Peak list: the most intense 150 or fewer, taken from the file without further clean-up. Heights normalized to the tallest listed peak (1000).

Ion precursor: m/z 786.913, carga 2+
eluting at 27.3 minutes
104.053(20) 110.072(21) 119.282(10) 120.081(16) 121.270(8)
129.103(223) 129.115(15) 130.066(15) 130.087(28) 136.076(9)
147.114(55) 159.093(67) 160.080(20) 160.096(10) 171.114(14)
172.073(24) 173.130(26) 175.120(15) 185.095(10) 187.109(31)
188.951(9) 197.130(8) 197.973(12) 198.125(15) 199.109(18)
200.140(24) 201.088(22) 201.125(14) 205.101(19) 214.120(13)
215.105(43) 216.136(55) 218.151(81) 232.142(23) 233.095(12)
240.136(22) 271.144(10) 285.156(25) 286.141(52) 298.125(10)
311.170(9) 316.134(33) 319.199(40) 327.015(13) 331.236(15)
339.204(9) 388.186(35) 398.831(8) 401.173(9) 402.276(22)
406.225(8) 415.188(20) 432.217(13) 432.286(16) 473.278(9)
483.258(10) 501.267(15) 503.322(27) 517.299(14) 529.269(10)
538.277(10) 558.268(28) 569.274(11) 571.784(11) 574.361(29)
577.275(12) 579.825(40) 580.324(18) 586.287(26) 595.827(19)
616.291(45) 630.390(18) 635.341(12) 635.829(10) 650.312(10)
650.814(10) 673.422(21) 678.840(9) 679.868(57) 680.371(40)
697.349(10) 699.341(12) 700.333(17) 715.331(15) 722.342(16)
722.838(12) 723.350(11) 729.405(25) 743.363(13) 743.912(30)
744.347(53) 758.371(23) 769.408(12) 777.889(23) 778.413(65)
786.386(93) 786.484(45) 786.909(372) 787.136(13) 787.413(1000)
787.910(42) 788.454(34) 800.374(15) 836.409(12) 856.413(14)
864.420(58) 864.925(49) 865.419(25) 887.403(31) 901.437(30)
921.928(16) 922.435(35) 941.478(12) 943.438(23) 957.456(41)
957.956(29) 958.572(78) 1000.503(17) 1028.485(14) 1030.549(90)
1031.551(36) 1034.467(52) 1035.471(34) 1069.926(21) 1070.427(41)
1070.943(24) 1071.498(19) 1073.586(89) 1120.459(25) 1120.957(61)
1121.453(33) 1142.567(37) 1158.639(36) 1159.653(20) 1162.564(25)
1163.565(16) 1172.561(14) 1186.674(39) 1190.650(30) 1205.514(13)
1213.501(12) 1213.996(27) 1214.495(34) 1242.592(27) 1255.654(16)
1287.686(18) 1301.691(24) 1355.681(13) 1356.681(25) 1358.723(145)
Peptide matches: {"DVAEKGDEVLDAIAK": "99%"}
Calculated monoisotopic mass: 1571.8043 Da | Explained intensity: 24% | Bonds covered: 12 of 14 | Source protein: Disulfide bond formation protein DsbA (C3Y92_11115, A0A4P6HKT8) | Residues: 172-186 | Residues whose order the peaks leave open: G6-D7, E8-V9
Ion assignments:
y1-H2O	129.103
y13	1358.723
y10	1030.549
y2	218.151
y13 2+	679.868
y1	147.114
b3	286.141
b2	215.105
y13 2+ iso1	680.371
y11 2+	579.825
y11	1158.639
y10 iso1	1031.551
a2	187.109
y1-NH3	130.087
b12	1242.592
b11 2+	586.287
y14 2+	729.405
y2-H2O	200.140
b9	943.438
y4	402.276
y11 iso1	1159.653
b4	415.188
y12	1287.686
y11 2+ iso1	580.324
y6	630.390
y3	331.236
b7	715.331
y2-NH3	201.125
y5	517.299
b13	1355.681
y12-H2O 2+	635.341
b11-H2O 2+	577.275
y12-NH3 2+	635.829
int. GDEV	401.173

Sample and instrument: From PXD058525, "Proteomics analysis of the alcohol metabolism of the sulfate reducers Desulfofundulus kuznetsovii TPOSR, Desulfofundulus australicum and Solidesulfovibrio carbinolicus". Experimental condition: material: cells; genotype: wild type; treatment: electron donor: ethanol; dose: 20 mM; medium: sulfate basal medium with cobalt and vitamin B12; time: mid-exponential phase. The digesting enzyme was trypsin. Instrument and fragmentation method: Orbitrap Exploris 480, HCD.